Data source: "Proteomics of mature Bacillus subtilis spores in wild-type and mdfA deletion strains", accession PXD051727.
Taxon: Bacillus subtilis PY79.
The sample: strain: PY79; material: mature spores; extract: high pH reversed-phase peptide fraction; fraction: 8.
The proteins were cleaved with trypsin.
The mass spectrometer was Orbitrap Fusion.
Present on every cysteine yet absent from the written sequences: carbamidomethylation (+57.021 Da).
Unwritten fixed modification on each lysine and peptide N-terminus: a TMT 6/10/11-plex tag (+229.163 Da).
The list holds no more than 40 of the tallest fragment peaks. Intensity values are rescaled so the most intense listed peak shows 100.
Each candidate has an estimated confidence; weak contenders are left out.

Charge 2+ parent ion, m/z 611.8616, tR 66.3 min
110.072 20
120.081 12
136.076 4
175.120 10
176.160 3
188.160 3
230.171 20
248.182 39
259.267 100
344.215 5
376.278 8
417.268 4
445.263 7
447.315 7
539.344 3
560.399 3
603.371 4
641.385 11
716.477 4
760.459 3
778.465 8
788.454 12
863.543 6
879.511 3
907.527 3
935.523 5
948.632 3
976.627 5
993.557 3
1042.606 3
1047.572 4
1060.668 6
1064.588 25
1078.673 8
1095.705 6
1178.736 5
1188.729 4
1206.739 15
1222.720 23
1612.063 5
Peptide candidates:
#1 NTPVFFIR - 0.99
Modifications: only the fixed ones | Chemical formula: C56[13C]4H92N13[15N]O13 | Error: +1.1 ppm | Intensity explained: 30% | Backbone bonds with an ion: 6 of 7 | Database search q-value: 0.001 | Protein's organism: Bacillus subtilis | Precursor neutral mass: 1221.709 Da | Specificity: one end was not made by the enzyme
Fragment annotation: {"175.120": "y1 +R", "778.465": "y6", "879.511": "y7 +T", "344.215": "b1 +N", "445.263": "b2 +T", "641.385": "b4 +PV", "788.454": "b5 +F", "935.523": "b6 +F", "417.268": "a2", "760.459": "a5", "907.527": "a6", "1222.720": "prec", "120.081": "immonium F", "230.171": "intact tag"}